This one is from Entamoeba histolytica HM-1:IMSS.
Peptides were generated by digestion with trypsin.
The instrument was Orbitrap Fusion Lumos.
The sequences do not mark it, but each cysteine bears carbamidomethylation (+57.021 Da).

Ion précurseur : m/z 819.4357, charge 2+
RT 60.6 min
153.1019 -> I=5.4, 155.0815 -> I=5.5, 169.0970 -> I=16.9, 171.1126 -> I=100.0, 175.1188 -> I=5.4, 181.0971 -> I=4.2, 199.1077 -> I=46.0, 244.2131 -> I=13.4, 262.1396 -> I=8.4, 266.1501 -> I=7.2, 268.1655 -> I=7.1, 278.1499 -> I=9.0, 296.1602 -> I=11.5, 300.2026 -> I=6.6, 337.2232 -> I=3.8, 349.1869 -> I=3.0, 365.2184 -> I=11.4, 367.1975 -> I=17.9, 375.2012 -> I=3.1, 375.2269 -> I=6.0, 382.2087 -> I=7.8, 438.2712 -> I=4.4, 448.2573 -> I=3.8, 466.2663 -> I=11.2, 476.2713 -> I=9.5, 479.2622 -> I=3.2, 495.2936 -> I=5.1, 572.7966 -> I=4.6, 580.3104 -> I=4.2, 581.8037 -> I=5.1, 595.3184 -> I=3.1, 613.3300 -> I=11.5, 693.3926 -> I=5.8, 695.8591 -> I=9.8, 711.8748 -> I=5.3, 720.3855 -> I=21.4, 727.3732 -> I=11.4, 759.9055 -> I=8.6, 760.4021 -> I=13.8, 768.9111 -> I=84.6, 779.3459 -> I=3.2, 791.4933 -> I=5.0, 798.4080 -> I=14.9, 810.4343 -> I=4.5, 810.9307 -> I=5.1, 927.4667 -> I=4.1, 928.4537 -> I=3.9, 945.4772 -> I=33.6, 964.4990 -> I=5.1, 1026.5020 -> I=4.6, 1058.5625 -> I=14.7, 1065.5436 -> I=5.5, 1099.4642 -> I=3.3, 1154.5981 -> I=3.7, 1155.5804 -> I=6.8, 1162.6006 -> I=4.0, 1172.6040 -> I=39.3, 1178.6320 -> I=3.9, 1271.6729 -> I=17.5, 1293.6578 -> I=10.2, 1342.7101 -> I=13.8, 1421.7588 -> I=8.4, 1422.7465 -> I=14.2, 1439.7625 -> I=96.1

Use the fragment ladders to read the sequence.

In neutral form, the 2+ precursor at m/z 819.4357 has a mass of 1636.857 Da.

From the C-terminus, the y series, with water plus one proton (19.018) as its origin:
y2 262.1396: +243.1218 = possibly D + K, or R + S (order not shown)
y3 375.2269: +113.0873 = L/I
y4 476.2713: +101.0444 = T
y5 613.3300: +137.0587 = H
y6 727.3732: +114.0432 = N
y7 798.4080: +71.0348 = A
y8 945.4772: +147.0692 = F
y9 1058.5625: +113.0853 = L/I
y10 1172.6040: +114.0415 = N
y11 1271.6729: +99.0689 = V
y12 1342.7101: +71.0372 = A
y13 1439.7625: +97.0524 = P
Subtract the last y ion from the whole peptide (MH+): 198.10 = possibly P + T (order not shown)

b-ion ladder, read starting at the N-terminus, from a single proton (1.007):
b2 199.1077: +198.1004 = possibly P + T (order not shown)
b3 296.1602: +97.0525 = P
b4 367.1975: +71.0373 = A
b5 466.2663: +99.0688 = V
b6 580.3104: +114.0441 = N
b7 693.3926: +113.0822 = L/I
b 1162.6006: +469.2080 = a gap (residues unknown)

Reading, N- to C-terminus: {198.1004}PAVNLFANHTL{243.1218} (unresolved stretches are given as masses). Mass does not tell L from I, so L stands for either.

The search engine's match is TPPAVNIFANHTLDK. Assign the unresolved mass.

- TP: calculated 198.100, observed 198.1004
- DK: calculated 243.122, observed 243.1218
Calculated mass 1636.857 Da; observed 1636.857 Da.

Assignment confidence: 0.99
Peak identities: 169.0970 -> internal PA, 171.1126 -> a2, 181.0971 -> b2-H2O, 199.1077 -> b2, 262.1396 -> y2, 266.1501 -> internal PPA, 268.1655 -> a3, 278.1499 -> b3-H2O, 296.1602 -> b3, 349.1869 -> b4-H2O, 365.2184 -> internal PPAV, 367.1975 -> b4, 375.2012 -> internal NIF, 375.2269 -> y3, 382.2087 -> internal PAVN, 438.2712 -> a5, 448.2573 -> b5-H2O, 466.2663 -> b5, 476.2713 -> y4, 479.2622 -> internal PPAVN, 495.2936 -> internal PAVNI, 572.7966 -> b11-H2O 2+, 580.3104 -> b6, 581.8037 -> b11 2+, 595.3184 -> y5-H2O, 613.3300 -> y5, 693.3926 -> b7, 711.8748 -> y13-NH3 2+, 720.3855 -> y13 2+, 727.3732 -> y6, 759.9055 -> y14-H2O 2+, 760.4021 -> y14-NH3 2+, 768.9111 -> y14 2+, 798.4080 -> y7, 810.4343 -> parent-H2O 2+, 810.9307 -> parent-H2O 2+ iso1, 927.4667 -> y8-H2O, 928.4537 -> y8-NH3, 945.4772 -> y8, 1058.5625 -> y9, 1154.5981 -> y10-H2O, 1155.5804 -> y10-NH3, 1162.6006 -> b11, 1172.6040 -> y10, 1271.6729 -> y11, 1342.7101 -> y12, 1421.7588 -> y13-H2O, 1422.7465 -> y13-NH3, 1439.7625 -> y13